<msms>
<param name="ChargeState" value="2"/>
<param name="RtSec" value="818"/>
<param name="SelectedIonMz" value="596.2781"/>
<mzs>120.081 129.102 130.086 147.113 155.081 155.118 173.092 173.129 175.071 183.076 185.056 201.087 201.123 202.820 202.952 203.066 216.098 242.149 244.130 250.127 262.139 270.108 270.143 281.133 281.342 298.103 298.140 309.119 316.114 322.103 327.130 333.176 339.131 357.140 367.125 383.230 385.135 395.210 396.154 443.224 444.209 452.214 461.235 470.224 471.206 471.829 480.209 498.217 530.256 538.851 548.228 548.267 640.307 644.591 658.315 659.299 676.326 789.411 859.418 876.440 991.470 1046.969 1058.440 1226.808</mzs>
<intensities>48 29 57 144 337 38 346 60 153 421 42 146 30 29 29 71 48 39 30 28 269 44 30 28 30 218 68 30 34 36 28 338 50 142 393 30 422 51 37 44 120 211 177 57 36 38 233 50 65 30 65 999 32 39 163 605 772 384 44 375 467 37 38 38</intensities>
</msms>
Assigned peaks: y1 147.113, y2 262.139, y3 333.176, y4 461.235, y5 548.267, y6 676.326, y7 789.411, y7^2 395.210, y8 876.440, y9 991.470, b2 201.087, b3 316.114, y1-H2O 129.102, y1-NH3 130.086, y2-H2O 244.130, y4-H2O 443.224, y4-NH3 444.209, y5-H2O 530.256, y6-H2O 658.315, y6-NH3 659.299, y8-NH3 859.418, b2-H2O 183.076, b3-H2O 298.103, b4-H2O 385.135, b5-H2O 498.217, a2 173.092, int SL-CO 173.129, int DS-CO 175.071, int DS-H2O 185.056, int SL 201.123, int DS 203.066, int QS 216.098, int LQ 242.149
Top hit: EADSLQSQADK 99%
Modifications: none | Molecular formula: C47H78N14O22 | Monoisotopic mass: 1190.5415 Da | Precursor mass error: +0.1 ppm | Bonds covered: 9 of 10 | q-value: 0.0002 | Protein: Uncharacterized protein (THSYN_06600, A0A2K8U4Y3) | Organism: Candidatus Thiodictyon | Order not fixed by the main ion series: E1-A2

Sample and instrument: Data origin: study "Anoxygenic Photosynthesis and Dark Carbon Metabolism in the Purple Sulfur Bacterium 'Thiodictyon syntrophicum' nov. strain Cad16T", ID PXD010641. Sample source (organism): Candidatus Thiodictyon syntrophicum str. Cad16. The protease here was trypsin. Measured on Q Exactive (HCD).